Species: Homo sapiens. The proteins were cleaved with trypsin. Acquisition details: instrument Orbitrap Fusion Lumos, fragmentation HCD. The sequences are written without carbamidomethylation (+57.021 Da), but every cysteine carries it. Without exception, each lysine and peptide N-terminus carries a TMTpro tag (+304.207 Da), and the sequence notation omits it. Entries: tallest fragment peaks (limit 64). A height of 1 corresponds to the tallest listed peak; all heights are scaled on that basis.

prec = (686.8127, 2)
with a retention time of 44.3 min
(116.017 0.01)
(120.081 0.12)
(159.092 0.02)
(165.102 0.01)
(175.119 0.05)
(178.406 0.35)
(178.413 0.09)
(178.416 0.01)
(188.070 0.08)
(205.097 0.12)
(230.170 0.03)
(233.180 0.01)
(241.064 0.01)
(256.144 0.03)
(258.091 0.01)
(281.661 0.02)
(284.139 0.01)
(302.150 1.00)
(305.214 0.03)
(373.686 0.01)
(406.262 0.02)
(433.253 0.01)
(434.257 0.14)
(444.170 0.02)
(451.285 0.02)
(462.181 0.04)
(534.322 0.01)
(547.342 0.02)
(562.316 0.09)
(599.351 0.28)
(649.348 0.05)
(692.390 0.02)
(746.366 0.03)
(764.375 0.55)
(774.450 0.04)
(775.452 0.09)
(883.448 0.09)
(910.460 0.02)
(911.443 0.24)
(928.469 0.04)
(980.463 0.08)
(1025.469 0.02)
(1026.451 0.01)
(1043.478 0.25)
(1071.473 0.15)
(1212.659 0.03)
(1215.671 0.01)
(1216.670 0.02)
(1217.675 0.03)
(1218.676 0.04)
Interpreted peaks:
205.10 y_1+ +W
302.15 y_2+ +P
462.18 y_3+ +C
434.26 b_1+ +E
562.32 b_2+ +Q
649.35 b_3+ +S
764.38 b_4+ +D
911.44 b_5+ +F
1071.47 b_6+ +C
284.14 y_2-H2O+
444.17 y_3-H2O+
746.37 b_4-H2O+
406.26 a_1+
534.32 a_2+
883.45 a_5+
1043.48 a_6+
258.09 internal CP
120.08 imm(F)
159.09 imm(W)
305.21 intact tag
Proposed peptide: EQSDFCPW
Reliability: 99%
Mods: only the fixed ones; Precursor error: +1.4 ppm; Share of listed intensity explained: 67%; Measured neutral mass: 1371.611 Da; Specificity: one end was not made by the enzyme